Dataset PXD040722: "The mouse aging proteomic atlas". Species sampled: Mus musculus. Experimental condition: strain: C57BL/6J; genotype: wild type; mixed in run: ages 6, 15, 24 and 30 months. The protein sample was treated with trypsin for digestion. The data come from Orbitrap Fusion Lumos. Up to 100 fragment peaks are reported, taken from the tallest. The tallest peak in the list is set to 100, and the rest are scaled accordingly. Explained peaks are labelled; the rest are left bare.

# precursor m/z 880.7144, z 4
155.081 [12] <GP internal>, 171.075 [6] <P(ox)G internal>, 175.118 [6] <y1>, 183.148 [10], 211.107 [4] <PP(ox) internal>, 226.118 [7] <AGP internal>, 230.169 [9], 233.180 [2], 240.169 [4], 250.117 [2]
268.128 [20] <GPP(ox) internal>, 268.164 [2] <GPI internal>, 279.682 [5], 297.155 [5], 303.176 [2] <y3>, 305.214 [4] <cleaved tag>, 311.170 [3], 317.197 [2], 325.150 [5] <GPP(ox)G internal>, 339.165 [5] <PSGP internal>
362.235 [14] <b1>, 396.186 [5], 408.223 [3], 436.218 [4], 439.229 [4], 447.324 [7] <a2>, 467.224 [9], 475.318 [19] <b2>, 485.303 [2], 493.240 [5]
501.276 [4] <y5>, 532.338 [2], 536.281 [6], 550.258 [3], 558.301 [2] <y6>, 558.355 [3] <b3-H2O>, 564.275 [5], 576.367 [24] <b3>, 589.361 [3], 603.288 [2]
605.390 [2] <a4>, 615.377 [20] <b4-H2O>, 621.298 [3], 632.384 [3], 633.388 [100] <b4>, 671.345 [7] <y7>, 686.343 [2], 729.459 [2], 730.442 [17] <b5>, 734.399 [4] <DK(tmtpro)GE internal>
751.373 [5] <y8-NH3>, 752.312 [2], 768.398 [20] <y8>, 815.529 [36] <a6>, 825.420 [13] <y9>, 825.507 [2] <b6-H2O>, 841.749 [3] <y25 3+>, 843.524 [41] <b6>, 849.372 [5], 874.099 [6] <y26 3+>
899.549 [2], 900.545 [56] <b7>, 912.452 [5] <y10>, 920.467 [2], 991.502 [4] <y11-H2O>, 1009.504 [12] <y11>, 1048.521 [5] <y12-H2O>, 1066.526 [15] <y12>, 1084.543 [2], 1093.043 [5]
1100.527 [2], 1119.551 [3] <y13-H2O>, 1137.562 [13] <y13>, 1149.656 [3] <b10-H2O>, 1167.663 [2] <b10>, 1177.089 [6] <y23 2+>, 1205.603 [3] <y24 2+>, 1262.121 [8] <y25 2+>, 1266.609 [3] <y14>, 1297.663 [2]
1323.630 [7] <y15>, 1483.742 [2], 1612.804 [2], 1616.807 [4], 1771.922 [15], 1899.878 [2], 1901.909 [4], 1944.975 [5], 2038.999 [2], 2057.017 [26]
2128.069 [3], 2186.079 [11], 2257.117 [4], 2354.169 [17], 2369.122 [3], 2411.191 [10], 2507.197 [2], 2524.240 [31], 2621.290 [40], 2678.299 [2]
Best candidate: (tmtpro)-GLTGPIGPP(ox)GP(ox)AGAP(ox)GDK(tmtpro)GEAGPSGPP(ox)GPTGAR, 0.75 / another sequence or form, 0.25